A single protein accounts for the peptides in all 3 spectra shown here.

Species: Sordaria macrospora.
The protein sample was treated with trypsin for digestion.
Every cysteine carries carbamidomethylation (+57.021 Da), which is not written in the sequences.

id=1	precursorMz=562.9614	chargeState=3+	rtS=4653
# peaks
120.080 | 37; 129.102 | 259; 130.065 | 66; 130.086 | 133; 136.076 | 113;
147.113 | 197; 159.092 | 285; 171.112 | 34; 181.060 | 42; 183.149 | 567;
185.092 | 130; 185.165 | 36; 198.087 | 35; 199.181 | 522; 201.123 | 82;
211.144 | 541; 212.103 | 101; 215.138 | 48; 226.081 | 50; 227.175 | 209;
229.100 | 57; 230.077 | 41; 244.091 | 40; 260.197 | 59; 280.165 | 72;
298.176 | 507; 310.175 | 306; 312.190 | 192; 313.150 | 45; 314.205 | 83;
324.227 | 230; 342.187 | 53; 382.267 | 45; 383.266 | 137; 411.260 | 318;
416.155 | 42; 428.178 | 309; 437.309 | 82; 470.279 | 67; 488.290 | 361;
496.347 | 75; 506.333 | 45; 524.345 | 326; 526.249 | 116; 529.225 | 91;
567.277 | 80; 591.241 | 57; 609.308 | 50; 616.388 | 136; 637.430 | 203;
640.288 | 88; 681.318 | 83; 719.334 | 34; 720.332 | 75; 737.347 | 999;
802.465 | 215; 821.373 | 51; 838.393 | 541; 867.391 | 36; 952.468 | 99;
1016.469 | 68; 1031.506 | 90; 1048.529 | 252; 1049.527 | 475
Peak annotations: 147.113 y1 +K, 260.197 y2 +L, 488.290 y4 +PM, 616.388 y5 +K, 802.465 y6 +W, 609.308 y9^2 +DNW, 244.091 b2 +QD, 129.102 y1-18, 130.086 y1-17, 470.279 y4-18, 226.081 b2-18, 567.277 b5-18, 681.318 b6-18, 159.092 Imm-W
Ranked matches:
  QDLLDNWWKPMLK (confidence 0.99)

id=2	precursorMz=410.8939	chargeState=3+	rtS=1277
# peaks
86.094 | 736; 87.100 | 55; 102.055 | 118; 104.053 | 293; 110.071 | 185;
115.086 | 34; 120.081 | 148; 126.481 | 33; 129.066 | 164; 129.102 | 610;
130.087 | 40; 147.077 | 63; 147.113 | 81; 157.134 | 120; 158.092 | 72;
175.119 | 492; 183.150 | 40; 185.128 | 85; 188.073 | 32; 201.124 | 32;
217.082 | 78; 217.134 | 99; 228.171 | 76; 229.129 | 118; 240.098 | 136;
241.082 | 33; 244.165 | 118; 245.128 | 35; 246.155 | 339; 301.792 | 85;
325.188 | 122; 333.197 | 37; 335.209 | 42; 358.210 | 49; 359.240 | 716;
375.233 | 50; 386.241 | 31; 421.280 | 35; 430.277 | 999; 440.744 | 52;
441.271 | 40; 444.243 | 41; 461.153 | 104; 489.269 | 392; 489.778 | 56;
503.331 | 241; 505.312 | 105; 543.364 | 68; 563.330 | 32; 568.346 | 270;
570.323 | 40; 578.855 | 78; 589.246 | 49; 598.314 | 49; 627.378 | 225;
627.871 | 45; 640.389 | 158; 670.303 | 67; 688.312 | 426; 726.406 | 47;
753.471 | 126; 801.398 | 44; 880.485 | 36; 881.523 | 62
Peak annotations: 175.119 y1 +R, 246.155 y2 +A, 359.240 y3 +L, 430.277 y4 +A, 543.364 y5 +L, 228.171 b2 +VK, 444.243 b4 +TD, 688.312 b6 +ED, 801.398 b7 +L, 158.092 y1-17, 229.129 y2-17, 670.303 b6-18, 157.134 int. LA-28, 185.128 int. LA, 217.082 int. TD, 461.153 int. TDED, 86.094 Imm-L/I, 102.055 Imm-E
Ranked matches:
  VKTDEDLALAR (confidence 0.98)

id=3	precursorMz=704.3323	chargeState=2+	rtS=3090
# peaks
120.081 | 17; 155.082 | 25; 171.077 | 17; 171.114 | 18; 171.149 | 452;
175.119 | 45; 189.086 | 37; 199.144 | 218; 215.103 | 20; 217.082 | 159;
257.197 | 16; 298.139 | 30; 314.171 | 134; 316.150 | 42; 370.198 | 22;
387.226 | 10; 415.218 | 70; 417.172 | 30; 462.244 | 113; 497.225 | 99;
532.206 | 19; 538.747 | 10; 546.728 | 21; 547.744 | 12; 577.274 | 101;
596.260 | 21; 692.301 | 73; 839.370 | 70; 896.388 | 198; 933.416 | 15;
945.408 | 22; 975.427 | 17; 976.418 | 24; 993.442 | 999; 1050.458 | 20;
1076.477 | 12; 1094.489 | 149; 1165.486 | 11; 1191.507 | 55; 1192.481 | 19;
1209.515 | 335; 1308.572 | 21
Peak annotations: 175.119 y1 +R, 462.244 y3 +TW, 577.274 y4 +D, 692.301 y5 +D, 839.370 y6 +F, 896.388 y7 +G, 993.442 y8 +P, 497.225 y8^2, 1094.489 y9 +T, 547.744 y9^2, 1209.515 y10 +D, 199.144 b2 +VV, 314.171 b3 +D, 415.218 b4 +T, 975.427 y8-18, 976.418 y8-17, 1076.477 y9-18, 538.747 y9-18^2, 1191.507 y10-18, 1192.481 y10-17, 596.260 y10-18^2, 171.149 a2, 387.226 a4, 155.082 int. PG, 189.086 int. DT-28, 215.103 int. VD, 217.082 int. DT, 298.139 int. VDT-18, 316.150 int. VDT, 532.206 int. PGFDD, 120.081 Imm-F
Ranked matches:
  VVDTPGFDDTWR (confidence 0.99)

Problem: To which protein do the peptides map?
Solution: G domain-containing protein (SMACR_05289, A0A8S8ZJY5).

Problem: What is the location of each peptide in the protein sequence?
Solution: VVDTPGFDDTWR (13-24), QDLLDNWWKPMLK (109-121), VKTDEDLALAR (190-200).

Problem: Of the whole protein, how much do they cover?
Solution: Coverage by residue: 36 of 296 (12%).